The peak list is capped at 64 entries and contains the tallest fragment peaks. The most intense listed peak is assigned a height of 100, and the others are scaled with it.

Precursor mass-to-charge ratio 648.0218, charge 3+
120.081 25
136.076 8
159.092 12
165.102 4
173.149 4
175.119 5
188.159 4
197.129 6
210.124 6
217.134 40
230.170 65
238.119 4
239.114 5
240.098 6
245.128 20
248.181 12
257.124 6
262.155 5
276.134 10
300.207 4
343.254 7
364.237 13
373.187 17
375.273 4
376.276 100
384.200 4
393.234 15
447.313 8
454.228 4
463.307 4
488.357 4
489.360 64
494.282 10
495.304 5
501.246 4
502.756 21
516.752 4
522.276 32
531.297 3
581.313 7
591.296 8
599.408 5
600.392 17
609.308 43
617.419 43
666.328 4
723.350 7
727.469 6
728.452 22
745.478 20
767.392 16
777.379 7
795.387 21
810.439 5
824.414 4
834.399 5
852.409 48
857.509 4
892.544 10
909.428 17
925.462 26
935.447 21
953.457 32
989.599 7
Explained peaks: y1 376.276; y2 489.360; y3 617.419; y4 745.478; y5 892.544; y6 989.599; y6(2+) 495.304; b1 393.234; b2 522.276; b3 609.308; b4 795.387; b5 852.409; b6 953.457; y3-18 599.408; y3-17 600.392; y4-18 727.469; y4-17 728.452; b3-18 591.296; b4-18 777.379; b5-18 834.399; b6-18 935.447; a2 494.282; a3 581.313; a4 767.392; a5 824.414; a6 925.462; internal-PF-28 217.134; internal-PF 245.128; internal-QQ 257.124; internal-FQ 276.134; internal-PFQ 373.187; internal-PFQQ 501.246; F immonium 120.081; Y immonium 136.076; W immonium 159.092; whole tag 230.170
Call: [TMT6plex]-YESWGTPFQQLK[TMT6plex] (99%)
Intensity explained: 82%
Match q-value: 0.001
Protein: Dual specificity mitogen-activated protein kinase kinase 3 (MAP2K3, P46734)
Position in protein: 268-279
Species: Homo sapiens
Neutral mass: 1941.044 Da
Peptide ends: one end was not made by the enzyme
Order taken from the database: none

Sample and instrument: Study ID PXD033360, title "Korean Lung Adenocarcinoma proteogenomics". The sample is from Homo sapiens. Conditions of this sample: material: lung tissue; clinical group: never-smoker lung adenocarcinoma without EGFR or ALK alteration; extract: tryptic peptides, high-pH reversed-phase fraction, global proteome; fraction: 10. The protein sample was treated with trypsin for digestion. The fragmentation method was HCD, and the measurements were made on Q Exactive.